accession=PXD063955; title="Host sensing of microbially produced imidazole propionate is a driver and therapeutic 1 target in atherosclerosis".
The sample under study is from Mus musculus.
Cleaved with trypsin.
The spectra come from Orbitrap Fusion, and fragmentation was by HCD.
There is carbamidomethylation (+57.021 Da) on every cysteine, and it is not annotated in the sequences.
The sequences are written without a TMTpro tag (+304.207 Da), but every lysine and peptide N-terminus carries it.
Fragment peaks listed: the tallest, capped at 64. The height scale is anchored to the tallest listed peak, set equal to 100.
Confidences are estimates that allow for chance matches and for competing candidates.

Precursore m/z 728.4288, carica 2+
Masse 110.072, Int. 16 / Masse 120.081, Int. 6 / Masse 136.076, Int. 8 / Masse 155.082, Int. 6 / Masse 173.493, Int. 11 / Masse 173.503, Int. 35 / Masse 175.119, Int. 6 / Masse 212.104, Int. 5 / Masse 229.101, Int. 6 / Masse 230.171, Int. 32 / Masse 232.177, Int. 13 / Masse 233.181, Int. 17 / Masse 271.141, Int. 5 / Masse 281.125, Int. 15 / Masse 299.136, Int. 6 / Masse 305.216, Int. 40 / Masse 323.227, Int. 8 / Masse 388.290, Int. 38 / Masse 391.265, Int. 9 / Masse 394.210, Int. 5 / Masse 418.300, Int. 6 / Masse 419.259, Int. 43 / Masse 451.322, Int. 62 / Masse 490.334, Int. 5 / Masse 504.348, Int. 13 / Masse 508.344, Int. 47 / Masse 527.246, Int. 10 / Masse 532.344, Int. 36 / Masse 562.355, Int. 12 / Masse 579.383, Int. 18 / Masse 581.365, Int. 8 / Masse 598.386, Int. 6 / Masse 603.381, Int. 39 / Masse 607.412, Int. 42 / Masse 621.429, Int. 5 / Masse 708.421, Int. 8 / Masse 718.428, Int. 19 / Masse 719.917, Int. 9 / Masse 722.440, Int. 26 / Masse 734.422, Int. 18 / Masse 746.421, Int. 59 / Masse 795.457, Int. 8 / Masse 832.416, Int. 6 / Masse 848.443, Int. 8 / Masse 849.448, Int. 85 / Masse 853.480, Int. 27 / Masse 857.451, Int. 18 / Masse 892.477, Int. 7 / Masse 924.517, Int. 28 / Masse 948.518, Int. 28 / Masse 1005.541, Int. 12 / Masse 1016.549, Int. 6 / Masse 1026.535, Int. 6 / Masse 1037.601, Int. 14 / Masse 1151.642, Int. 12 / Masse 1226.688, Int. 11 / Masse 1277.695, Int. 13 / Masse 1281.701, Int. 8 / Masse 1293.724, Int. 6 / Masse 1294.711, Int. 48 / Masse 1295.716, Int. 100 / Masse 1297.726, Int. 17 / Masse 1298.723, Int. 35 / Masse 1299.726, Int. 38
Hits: {"NLAMDVGK": 0.99}
Modifications: only the fixed ones | Monoisotopic mass: 1454.8412 Da | Precursor error: +1.2 ppm | Cleavages seen: 7 of 7 | From protein: Pyruvate kinase PKM (Pkm, P52480) | Protein positions: 491-498 | Measured neutral mass: 1454.843 Da
Annotation: 451.322 (y1), 508.344 (y2), 607.412 (y3), 722.440 (y4), 853.480 (y5), 924.517 (y6), 1037.601 (y7), 419.259 (b1), 532.344 (b2), 603.381 (b3), 734.422 (b4), 849.448 (b5), 948.518 (b6), 1005.541 (b7), 490.334 (y2-H2O), 832.416 (b5-NH3), 391.265 (a1), 504.348 (a2), 719.917 (parent-NH3++), 305.216 (whole tag)